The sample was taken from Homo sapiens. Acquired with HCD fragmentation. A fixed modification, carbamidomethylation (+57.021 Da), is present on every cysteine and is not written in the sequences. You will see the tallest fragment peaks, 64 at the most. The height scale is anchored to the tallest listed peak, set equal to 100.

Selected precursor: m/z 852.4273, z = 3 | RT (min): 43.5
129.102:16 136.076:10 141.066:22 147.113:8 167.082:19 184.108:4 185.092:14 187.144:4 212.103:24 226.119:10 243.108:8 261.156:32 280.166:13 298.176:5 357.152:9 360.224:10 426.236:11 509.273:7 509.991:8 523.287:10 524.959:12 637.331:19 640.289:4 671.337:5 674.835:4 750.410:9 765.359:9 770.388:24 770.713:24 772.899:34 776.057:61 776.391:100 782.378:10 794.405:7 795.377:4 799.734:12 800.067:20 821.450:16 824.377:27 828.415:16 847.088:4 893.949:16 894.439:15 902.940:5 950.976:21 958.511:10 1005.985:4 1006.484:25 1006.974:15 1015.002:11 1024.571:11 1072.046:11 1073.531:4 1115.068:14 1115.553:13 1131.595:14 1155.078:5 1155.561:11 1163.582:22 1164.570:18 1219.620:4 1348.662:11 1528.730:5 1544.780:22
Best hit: GTAPSLQNNQPVEFNHAINYVNK
Estimated confidence: 0.99
Formula: C112H171N33O36; Explained intensity: 70%; Bond coverage: 16 of 22; Taxon: Homo sapiens; Observed mass: 2554.260 Da; Stretches of unproven order: G1-T2, P4-L6, N9-Q10, P11-V12, F14-N15
Matched peaks: 776.391 is y20 3+ iso1 | 776.057 is y20 3+ | 772.899 is y13 2+ | 261.156 is y2 | 1006.484 is y17-NH3 2+ | 212.103 is b3-H2O | 1163.582 is y20 2+ | 1544.780 is y13 | 141.066 is b2-H2O | 950.976 is y16 2+ | 800.067 is y21 3+ iso1 | 167.082 is int. PS-H2O | 637.331 is y5 | 821.450 is y7 | 828.415 is y14-NH3 2+ | 893.949 is y15 2+ | 129.102 is y1-H2O | 185.092 is int. PS | 280.166 is int. PSL-H2O | 799.734 is y21 3+ | 426.236 is int. PSLQ | 1348.662 is y11 | 1015.002 is y17 2+ | 523.287 is y4 | 958.511 is y8 | 136.076 is imm. Y | 226.119 is int. QP | 360.224 is y3 | 357.152 is int. QNN | 750.410 is y6 | 147.113 is y1 | 243.108 is int. QN | 509.273 is b6-H2O | 298.176 is int. PSL | 1155.078 is y20-NH3 2+ | 1005.985 is y17-H2O 2+ | 674.835 is y11 2+ | 1219.620 is y10